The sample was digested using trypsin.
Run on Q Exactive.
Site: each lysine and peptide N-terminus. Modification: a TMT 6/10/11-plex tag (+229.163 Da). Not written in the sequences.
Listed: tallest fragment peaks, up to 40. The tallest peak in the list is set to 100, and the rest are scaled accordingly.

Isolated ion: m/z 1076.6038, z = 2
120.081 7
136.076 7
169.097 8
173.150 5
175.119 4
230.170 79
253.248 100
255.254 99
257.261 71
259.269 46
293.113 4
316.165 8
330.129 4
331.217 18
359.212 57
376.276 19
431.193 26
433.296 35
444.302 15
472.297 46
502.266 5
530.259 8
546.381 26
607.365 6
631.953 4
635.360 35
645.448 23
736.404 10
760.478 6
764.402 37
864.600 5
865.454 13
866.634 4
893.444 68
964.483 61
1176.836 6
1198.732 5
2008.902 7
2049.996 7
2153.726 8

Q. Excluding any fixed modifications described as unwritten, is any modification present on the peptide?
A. Negative.

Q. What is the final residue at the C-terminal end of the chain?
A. Lysine, i.e. K.

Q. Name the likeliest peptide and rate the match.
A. ELYEEALPAFDVLGK, 0.99

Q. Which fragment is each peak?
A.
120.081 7 imm(F)
136.076 7 imm(Y)
169.097 8 internal PA
173.150 5 ?
175.119 4 ?
230.170 79 cleaved tag
253.248 100 ?
255.254 99 ?
257.261 71 ?
259.269 46 ?
293.113 4 internal YE
316.165 8 internal PAF
330.129 4 internal EEA
331.217 18 a1
359.212 57 b1
376.276 19 y1
431.193 26 internal PAFD
433.296 35 y2
444.302 15 a2
472.297 46 b2
502.266 5 ?
530.259 8 internal PAFDV
546.381 26 y3
607.365 6 a3
631.953 4 ?
635.360 35 b3
645.448 23 y4
736.404 10 a4
760.478 6 y5
764.402 37 b4
864.600 5 ?
865.454 13 a5
866.634 4 ?
893.444 68 b5
964.483 61 b6
1176.836 6 ?
1198.732 5 ?
2008.902 7 ?
2049.996 7 ?
2153.726 8 ?

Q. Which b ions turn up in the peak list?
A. b1, b2, b3, b4, b5 and b6.

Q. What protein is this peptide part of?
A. Oxidoreductase glyr1 (KIW84_045388, A0A9D5AX55, Pisum sativum), residues 140 to 154.